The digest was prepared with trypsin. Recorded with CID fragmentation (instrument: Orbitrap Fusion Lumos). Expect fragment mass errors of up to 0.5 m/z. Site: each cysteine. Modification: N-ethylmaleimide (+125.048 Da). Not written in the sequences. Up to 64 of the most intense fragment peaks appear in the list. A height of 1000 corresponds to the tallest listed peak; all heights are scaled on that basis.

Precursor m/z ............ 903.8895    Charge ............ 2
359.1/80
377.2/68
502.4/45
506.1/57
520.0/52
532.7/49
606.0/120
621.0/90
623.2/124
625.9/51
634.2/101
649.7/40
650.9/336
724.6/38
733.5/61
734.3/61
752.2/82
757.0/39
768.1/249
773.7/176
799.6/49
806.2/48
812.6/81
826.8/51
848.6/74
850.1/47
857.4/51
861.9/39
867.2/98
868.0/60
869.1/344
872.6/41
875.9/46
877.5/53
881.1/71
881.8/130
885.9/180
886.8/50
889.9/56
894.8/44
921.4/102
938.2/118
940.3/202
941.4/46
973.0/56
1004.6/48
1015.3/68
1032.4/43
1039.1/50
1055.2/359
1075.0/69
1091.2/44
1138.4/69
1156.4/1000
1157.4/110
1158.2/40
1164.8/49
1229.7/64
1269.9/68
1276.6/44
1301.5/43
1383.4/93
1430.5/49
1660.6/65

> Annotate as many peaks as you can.
359.1 -> y3-H2O; 506.1 -> y4; 520.0 -> b4-H2O; 621.0 -> y5; 623.2 -> a5; 634.2 -> b5-NH3; 752.2 -> b6; 768.1 -> y6; 773.7 -> y13 2+; 850.1 -> b7-NH3; 867.2 -> b7; 868.0 -> b7 isotope; 869.1 -> y7; 894.8 -> p-H2O 2+; 938.2 -> b8; 940.3 -> y8; 941.4 -> y8 isotope; 1055.2 -> y9; 1138.4 -> y10-H2O; 1156.4 -> y10; 1157.4 -> y10 isotope; 1383.4 -> y12; 1430.5 -> b12; 1660.6 -> b14

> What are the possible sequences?
MEYNITDATFDEETK (99%)

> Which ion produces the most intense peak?
Peak at m/z 1156.4, assigned y10: the last 10 residues (TDATFDEETK), charge 1+.

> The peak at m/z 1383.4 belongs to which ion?
m/z: 1383.4 | Ion: y12 | Description: the last 12 residues (NITDATFDEETK), charge 1+